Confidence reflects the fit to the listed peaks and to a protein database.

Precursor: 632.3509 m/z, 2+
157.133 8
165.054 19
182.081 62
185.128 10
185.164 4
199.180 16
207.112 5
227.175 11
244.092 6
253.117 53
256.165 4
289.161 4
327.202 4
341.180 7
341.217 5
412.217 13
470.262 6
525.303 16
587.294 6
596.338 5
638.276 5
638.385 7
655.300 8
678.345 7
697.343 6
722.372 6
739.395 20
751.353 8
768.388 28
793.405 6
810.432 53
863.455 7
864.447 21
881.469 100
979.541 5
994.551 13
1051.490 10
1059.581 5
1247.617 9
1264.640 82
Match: SLNPIRFFNR, 25%; or GPLWRHWRR, 5%; or another sequence or form, 70%
The evidence is split between these peptides.
Ion assignments (first sequence): {"289.161": "y_2", "739.395": "y_5", "412.217": "b_4", "525.303": "b_5", "722.372": "y_5-NH3"}

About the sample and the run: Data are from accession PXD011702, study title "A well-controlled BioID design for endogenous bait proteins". Origin (species): Homo sapiens. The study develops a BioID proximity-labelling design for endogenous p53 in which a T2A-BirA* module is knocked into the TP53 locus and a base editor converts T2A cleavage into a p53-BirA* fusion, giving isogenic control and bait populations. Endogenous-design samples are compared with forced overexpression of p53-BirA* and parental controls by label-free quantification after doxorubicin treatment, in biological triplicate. Sample details: strain: HCT116; material: cells; treatment: doxorubicin and biotin; dose: doxorubicin 1 µM; biotin 50 µM; time: 24 h; medium: McCoy's 5A with dialyzed FBS; extract: streptavidin enrichment of biotinylated proteins. The proteins were cleaved with trypsin. Acquisition was done on Q Exactive. Note that fragments of known charge are reported as if singly charged.